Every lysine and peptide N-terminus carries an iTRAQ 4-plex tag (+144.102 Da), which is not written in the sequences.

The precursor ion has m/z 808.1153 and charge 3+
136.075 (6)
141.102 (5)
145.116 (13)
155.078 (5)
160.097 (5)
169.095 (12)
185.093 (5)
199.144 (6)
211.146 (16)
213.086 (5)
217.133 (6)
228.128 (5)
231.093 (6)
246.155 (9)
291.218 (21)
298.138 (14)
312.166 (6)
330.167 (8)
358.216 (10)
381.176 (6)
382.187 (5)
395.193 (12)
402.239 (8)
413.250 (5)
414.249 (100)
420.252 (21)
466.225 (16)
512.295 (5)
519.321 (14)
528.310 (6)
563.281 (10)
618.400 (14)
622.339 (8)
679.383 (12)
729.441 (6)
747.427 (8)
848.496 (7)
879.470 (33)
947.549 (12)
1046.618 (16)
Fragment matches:
ion	m/z
PA-CO internal	141.10
PA internal	169.10
VV internal	199.14
ET-H2O internal	213.09
ET internal	231.09
b1+	246.16
y1+	291.22
PAE internal	298.14
ETV internal	330.17
PPAE internal	395.19
y2-H2O+	402.24
b3+	414.25
y2+	420.25
PPAEA internal	466.23
y3+	519.32
PAPPAE internal	563.28
y4+	618.40
b6+	679.38
y5-H2O+	729.44
y5+	747.43
y6+	848.50
b8+	879.47
y7+	947.55
y8+	1046.62
Peptide: TPAPPAEAPAETVVVTEVVEK [high]
Mods: only the fixed ones
Error: -0.2 ppm
Share of listed intensity explained: 77%
Bond coverage: 12 of 20
Protein match: Cellular retinaldehyde binding/alpha-tocopherol transport (COLO4_24657, A0A1R3I8B9)
Position in protein: 204-224
Neutral mass: 2421.324 Da
Residues the ladder does not order: P2-A3, P4-A6, E7-A8, P9-V13

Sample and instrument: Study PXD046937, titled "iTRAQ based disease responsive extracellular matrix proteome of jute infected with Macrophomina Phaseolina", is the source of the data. The analysed material came from Corchorus olitorius. The study asks how the extracellular matrix (cell wall) proteome of jute seedlings changes over time after infection with the stem rot fungus Macrophomina phaseolina. An uninfected control and samples taken at 24, 48 and 96 hours post infection were labelled with iTRAQ 4-plex, pooled, split by SCX into eight fractions and analysed by LC-MS/MS, with four biological replicates described. Sample details: run type: fraction series; material: seedling extracellular matrix; extract: CaCl2-extracted cell wall proteins; itraq mix: uninfected control (114), Macrophomina phaseolina infected 24 h (115), 48 h (116), 96 h (117); fraction: SCX fraction 7. The sample was digested using trypsin. Instrument of acquisition: TripleTOF 6600.